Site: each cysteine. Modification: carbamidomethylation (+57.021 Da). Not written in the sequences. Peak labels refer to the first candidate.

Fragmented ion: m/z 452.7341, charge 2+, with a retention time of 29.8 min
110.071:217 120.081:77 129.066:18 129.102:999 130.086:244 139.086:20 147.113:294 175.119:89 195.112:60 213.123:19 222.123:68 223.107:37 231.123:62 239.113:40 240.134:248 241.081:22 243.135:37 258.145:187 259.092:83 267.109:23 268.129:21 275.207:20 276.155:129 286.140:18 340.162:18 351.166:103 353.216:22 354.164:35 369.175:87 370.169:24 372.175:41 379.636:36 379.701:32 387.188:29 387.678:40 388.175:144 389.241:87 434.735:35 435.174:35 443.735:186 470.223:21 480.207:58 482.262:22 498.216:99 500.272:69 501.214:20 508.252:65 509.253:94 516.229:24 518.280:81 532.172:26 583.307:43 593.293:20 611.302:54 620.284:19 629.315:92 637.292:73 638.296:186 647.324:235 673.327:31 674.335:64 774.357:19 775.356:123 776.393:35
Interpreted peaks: 147.113 -> y1 | 276.155 -> y2 | 389.241 -> y3 | 518.280 -> y4 | 647.324 -> y5 | 258.145 -> b2 | 387.188 -> b3 | 516.229 -> b4 | 629.315 -> b5 | 129.102 -> y1-H2O | 130.086 -> y1-NH3 | 500.272 -> y4-H2O | 379.701 -> y6-NH3++ | 240.134 -> b2-H2O | 369.175 -> b3-H2O | 498.216 -> b4-H2O | 611.302 -> b5-H2O | 354.164 -> internal EEI-H2O | 372.175 -> internal EEI
Possible peptides:
1. EKEEIEK (tentative, 50%)
2. EKEELEK (tentative, 50%)
The sequence fits with Ile and with Leu.
Precursor neutral mass: 903.454 Da

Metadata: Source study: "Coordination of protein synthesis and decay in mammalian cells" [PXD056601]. The sample is from Mus musculus. Digestion enzyme: trypsin. The mass spectrometer used was Orbitrap Exploris 480, with HCD as the fragmentation method.